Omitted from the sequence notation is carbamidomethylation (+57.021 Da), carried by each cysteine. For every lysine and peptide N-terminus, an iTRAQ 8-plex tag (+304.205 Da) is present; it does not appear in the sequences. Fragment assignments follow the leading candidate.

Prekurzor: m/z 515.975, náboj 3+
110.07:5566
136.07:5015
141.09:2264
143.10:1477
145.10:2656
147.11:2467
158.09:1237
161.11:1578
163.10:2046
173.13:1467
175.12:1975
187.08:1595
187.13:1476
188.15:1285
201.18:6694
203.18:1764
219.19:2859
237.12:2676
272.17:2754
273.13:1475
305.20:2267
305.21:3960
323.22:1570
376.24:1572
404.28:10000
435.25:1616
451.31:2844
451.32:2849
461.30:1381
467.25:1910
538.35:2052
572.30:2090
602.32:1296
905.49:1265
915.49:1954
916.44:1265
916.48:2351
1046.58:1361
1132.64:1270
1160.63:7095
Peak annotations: 110.07 = immonium H; 136.07 = immonium Y; 175.12 = y1; 272.17 = y2; 404.28 = b1; 572.30 = y4; 916.48 = y8
Leading candidate: VLISGSIHYPR
Conf.: 99%
Modifications: only the fixed ones; Calculated monoisotopic mass: 1544.8982 Da; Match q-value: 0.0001; Measured neutral mass: 1544.903 Da

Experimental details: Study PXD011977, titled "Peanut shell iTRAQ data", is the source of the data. The sample was taken from Arachis hypogaea. Digestion enzyme: trypsin. Analysis was carried out on TripleTOF 5600.